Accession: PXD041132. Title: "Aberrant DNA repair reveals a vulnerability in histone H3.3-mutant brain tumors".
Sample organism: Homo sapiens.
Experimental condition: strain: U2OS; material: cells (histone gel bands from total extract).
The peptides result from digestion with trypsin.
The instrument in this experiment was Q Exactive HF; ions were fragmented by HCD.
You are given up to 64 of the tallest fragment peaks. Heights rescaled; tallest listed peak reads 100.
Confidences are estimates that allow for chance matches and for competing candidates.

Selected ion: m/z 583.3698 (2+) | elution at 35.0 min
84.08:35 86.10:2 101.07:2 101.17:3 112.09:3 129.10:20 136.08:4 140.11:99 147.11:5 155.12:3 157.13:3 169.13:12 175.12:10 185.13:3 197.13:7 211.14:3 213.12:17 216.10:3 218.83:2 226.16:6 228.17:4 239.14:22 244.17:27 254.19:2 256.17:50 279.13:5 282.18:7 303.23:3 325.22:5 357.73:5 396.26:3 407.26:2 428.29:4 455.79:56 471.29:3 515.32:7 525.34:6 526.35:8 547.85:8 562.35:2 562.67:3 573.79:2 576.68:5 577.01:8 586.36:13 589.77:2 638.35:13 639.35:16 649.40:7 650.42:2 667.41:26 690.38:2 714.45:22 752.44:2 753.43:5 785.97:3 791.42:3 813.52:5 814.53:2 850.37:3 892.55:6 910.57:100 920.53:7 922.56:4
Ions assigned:
imm K-NH3: 84.08
y1-H2O: 129.10
y1: 147.11
int PV-CO: 169.13
int PV: 197.13
y2-H2O: 226.16
a2: 228.17
b2-NH3: 239.14
y2: 244.17
b2: 256.17
b5-NH3²⁺: 282.18
a3: 325.22
y6²⁺: 357.73
int PVKA: 396.26
y7²⁺: 407.26
y3: 428.29
y8²⁺: 455.79
int KASK[+56.0262]: 471.29
y4: 515.32
y9²⁺: 547.85
y5: 586.36
int PVKASK[+56.0262]: 667.41
y6: 714.45
y7: 813.52
y8: 910.57
b8: 922.56
Ranked matches:
- AK[+56.0262]PVKASK[+56.0262]PK: 90%
PTMs: propionylation on K2 and propionylation on K8
Elemental formula: C54H96N14O14
Monoisotopic mass: 1164.7230 Da
Error: +1.7 ppm
Backbone bonds with an ion: 9 of 9
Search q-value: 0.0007
Order not shown by the fragments: none